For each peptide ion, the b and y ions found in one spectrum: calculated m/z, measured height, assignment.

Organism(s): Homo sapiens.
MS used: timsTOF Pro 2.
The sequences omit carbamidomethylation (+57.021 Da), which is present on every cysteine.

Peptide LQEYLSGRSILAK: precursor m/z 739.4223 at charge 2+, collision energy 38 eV
242.150	100.0 (b2)
534.256	66.7 (b4)
687.451	16.3 (y6)
744.473	26.2 (y7)
791.393	70.9 (b7)
831.505	79.4 (y8)
944.589	61.0 (y9)
947.495	35.4 (b8)
1107.652	72.4 (y10)
1147.611	50.3 (b10)
1236.695	67.4 (y11)
1260.695	63.8 (b11)
1331.732	46.8 (b12)

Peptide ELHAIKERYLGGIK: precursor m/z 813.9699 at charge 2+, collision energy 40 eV
374.240	60.7 (y4)
451.230	72.0 (b4)
650.387	58.0 (y6)
692.409	86.9 (b6)
806.488	100.0 (y7)
821.452	59.8 (b7)
935.531	86.9 (y8)
1063.626	74.8 (y9)
1176.710	58.9 (y10)
1247.747	51.4 (y11)
1253.700	20.6 (b10)
1367.743	55.1 (b12)

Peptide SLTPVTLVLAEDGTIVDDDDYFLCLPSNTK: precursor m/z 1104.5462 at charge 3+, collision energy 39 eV
302.171	65.6 (b3)
498.292	51.4 (b5)
546.288	70.2 (y5)
659.372	59.6 (y6)
712.424	58.3 (b7)
794.353	35.3 (y13²⁺)
811.492	35.3 (b8)
819.403	67.0 (y7)
851.867	33.0 (y14²⁺)
901.401	30.7 (y15²⁺)
924.576	32.6 (b9)
932.487	39.9 (y8)
957.943	23.9 (y16²⁺)
995.614	11.5 (b10)
1036.978	100.0 (y18²⁺)
1079.555	11.5 (y9)
1094.491	47.7 (y19²⁺)
1124.656	28.0 (b11)
1194.531	18.8 (y21²⁺)
1239.683	19.3 (b12)
1242.619	26.6 (y10)
1251.073	21.6 (y22²⁺)
1300.607	44.9 (y23²⁺)
1357.149	48.2 (y24²⁺)
1397.752	22.9 (b14)
1472.673	17.4 (y12)
1505.734	44.9 (y27²⁺)
1556.258	29.3 (y28²⁺)
1609.905	44.0 (b16)

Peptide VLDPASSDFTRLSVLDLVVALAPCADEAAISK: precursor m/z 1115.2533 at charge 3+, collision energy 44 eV
328.187	44.9 (b3)
347.229	16.7 (y3)
418.266	70.5 (y4)
489.303	100.0 (y5)
531.250	84.0 (y10²⁺)
566.769	69.9 (y11²⁺)
583.309	76.3 (b6)
618.346	70.5 (y6)
695.354	55.1 (b13²⁺)
708.364	5.8 (y14²⁺)
804.410	98.1 (y8)
858.944	62.8 (b16²⁺)
915.486	97.4 (b17²⁺)
932.436	19.9 (b9)
964.440	67.3 (y9)
965.020	53.9 (b18²⁺)
1014.554	59.6 (b19²⁺)
1050.073	95.5 (b20²⁺)
1061.493	50.6 (y10)
1106.615	66.0 (b21²⁺)
1132.530	51.3 (y11)
1142.133	64.1 (b22²⁺)
1245.614	51.3 (y12)
1316.651	34.0 (y13)
1389.701	29.5 (b13)
1415.720	43.6 (y14)
1424.742	7.0 (y27²⁺)
1599.324	24.4 (b31²⁺)
1601.853	26.3 (b15)

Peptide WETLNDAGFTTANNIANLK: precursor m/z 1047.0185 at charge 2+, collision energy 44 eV
374.240	20.0 (y3)
417.177	100.0 (b3)
445.277	46.9 (y4)
530.261	36.3 (b4)
558.361	37.9 (y5)
644.304	29.5 (b5)
830.368	42.1 (b7)
887.389	36.8 (b8)
958.532	29.0 (y9)
1034.458	37.9 (b9)
1059.579	28.4 (y10)
1135.505	34.2 (b10)
1206.648	56.3 (y11)
1263.669	10.5 (y12)
1307.590	25.3 (b12)
1421.633	46.3 (b13)
1449.733	28.4 (y14)
1563.776	29.5 (y15)

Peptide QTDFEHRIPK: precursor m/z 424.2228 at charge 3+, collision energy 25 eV
244.166	69.6 (y2)
325.708	79.7 (y5²⁺)
357.250	79.1 (y3)
463.764	81.1 (y7²⁺)
513.351	62.8 (y4)
521.277	100.0 (y8²⁺)
562.778	62.8 (b9²⁺)
650.410	56.1 (y5)
779.452	37.2 (y6)
1041.548	15.5 (y8)

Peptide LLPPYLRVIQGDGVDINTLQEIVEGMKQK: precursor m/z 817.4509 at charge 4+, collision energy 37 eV
227.175	36.1 (b2)
275.171	40.2 (y2)
324.228	46.1 (b3)
403.266	30.6 (y3)
410.223	62.5 (y7²⁺)
531.287	8.7 (y9²⁺)
534.307	49.3 (y4)
591.328	100.0 (y5)
595.316	57.5 (y10²⁺)
651.858	53.0 (y11²⁺)
697.428	20.5 (b6)
702.382	15.1 (y12²⁺)
720.371	70.3 (y6)
759.403	48.4 (y13²⁺)
761.443	27.9 (b14²⁺)
815.945	30.1 (y14²⁺)
818.956	63.9 (b15²⁺)
819.439	91.3 (y7)
853.529	9.1 (b7)
873.459	52.1 (y15²⁺)
875.499	14.6 (b16²⁺)
922.993	20.5 (y16²⁺)
932.520	23.7 (b17²⁺)
932.523	21.5 (y8)
951.504	48.9 (y17²⁺)
952.598	37.9 (b8)
1037.528	40.2 (y19²⁺)
1061.566	74.9 (y9)
1101.557	15.5 (y20²⁺)
1189.625	18.7 (y10)
1207.633	21.9 (y22²⁺)
1250.762	14.6 (b11)
1302.709	21.0 (y11)
1403.756	11.0 (y12)

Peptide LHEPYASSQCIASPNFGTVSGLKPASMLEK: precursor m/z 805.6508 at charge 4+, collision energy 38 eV
276.155	38.9 (y2)
380.193	47.1 (b3)
443.209	14.0 (b8²⁺)
477.246	36.3 (b4)
587.253	58.0 (b10²⁺)
643.795	17.1 (b11²⁺)
679.314	34.2 (b12²⁺)
709.390	5.2 (y14²⁺)
711.346	14.0 (b6)
722.830	60.1 (b13²⁺)
775.402	29.0 (y7)
782.924	53.9 (y15²⁺)
798.378	41.5 (b7)
828.378	56.5 (b15²⁺)
839.945	64.3 (y16²⁺)
885.410	34.2 (b8)
888.472	44.6 (y17²⁺)
931.988	100.0 (y18²⁺)
967.506	68.4 (y19²⁺)
1013.469	41.5 (b9)
1024.048	66.8 (y20²⁺)
1073.602	31.1 (y10)
1104.064	50.8 (y21²⁺)
1160.634	48.7 (y11)
1173.499	28.0 (b10)
1290.643	32.6 (y25²⁺)
1357.620	20.2 (b12)
1360.750	27.0 (y13)
1564.840	27.0 (y15)

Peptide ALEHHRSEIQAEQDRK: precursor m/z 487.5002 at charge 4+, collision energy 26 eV
480.736	34.4 (b8²⁺)
537.278	68.2 (b9²⁺)
546.299	70.2 (y4)
588.289	90.7 (b5)
601.307	78.8 (b10²⁺)
602.302	100.0 (y10²⁺)
636.826	82.1 (b11²⁺)
701.347	43.0 (b12²⁺)
746.379	33.8 (y6)
748.882	55.6 (y12²⁺)
987.522	41.1 (y8)

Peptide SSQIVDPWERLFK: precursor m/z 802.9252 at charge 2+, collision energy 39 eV
294.181	53.7 (y2)
303.130	65.5 (b3)
416.214	100.0 (b4)
515.282	88.2 (b5)
630.309	42.8 (b6)
692.409	14.8 (y5)
913.441	35.5 (b8)
975.541	86.7 (y7)
1090.568	96.0 (y8)
1189.636	35.5 (y9)
1198.585	12.8 (b10)
1311.669	47.3 (b11)
1430.779	12.8 (y11)
1458.738	46.8 (b12)

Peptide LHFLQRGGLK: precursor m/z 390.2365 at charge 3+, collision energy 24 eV
251.150	33.8 (b2)
374.240	53.0 (y4)
386.245	45.4 (y7²⁺)
398.219	30.3 (b3)
455.256	64.0 (b8²⁺)
459.780	68.8 (y8²⁺)
511.303	34.7 (b4)
528.309	77.6 (y9²⁺)
530.341	23.0 (y5)
639.361	8.8 (b5)
658.399	100.0 (y6)
771.484	16.4 (y7)
909.505	16.1 (b8)
918.552	17.7 (y8)

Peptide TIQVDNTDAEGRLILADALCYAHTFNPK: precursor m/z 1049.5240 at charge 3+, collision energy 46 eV
244.166	59.1 (y2)
343.198	44.8 (b3)
358.208	54.4 (y3)
372.195	44.8 (y6²⁺)
442.266	65.6 (b4)
489.246	34.7 (y8²⁺)
505.277	19.3 (y4)
557.293	22.4 (b5)
569.261	33.6 (y9²⁺)
606.325	33.6 (y5)
625.803	86.5 (y10²⁺)
650.810	30.5 (b12²⁺)
661.322	52.1 (y11²⁺)
671.336	39.4 (b6)
707.352	37.1 (b13²⁺)
743.383	25.5 (y6)
754.354	56.3 (y13²⁺)
763.894	33.2 (b14²⁺)
772.384	25.1 (b7)
810.896	37.5 (y14²⁺)
814.421	37.1 (y7)
820.436	61.4 (b15²⁺)
855.955	17.4 (b16²⁺)
887.411	27.0 (b8)
913.468	32.4 (b17²⁺)
948.987	49.4 (b18²⁺)
958.448	29.7 (b9)
977.484	17.8 (y8)
1005.529	22.0 (b19²⁺)
1030.541	30.9 (y18²⁺)
1087.490	25.9 (b10)
1095.062	20.8 (y19²⁺)
1130.581	66.4 (y20²⁺)
1137.515	29.7 (y9)
1144.512	37.8 (b11)
1188.094	53.7 (y21²⁺)
1202.594	27.8 (b22²⁺)
1238.618	39.4 (y22²⁺)
1250.599	23.9 (y10)
1271.124	40.9 (b23²⁺)
1295.640	33.6 (y23²⁺)
1300.613	25.1 (b12)
1321.636	15.4 (y11)
1321.648	48.3 (b24²⁺)
1353.153	100.0 (y24²⁺)
1395.182	31.7 (b25²⁺)
1402.687	48.7 (y25²⁺)
1413.697	3.5 (b13)
1436.663	28.2 (y12)
1452.203	17.4 (b26²⁺)
1466.717	39.8 (y26²⁺)
1507.700	22.0 (y13)
1526.781	30.5 (b14)
1620.784	9.3 (y14)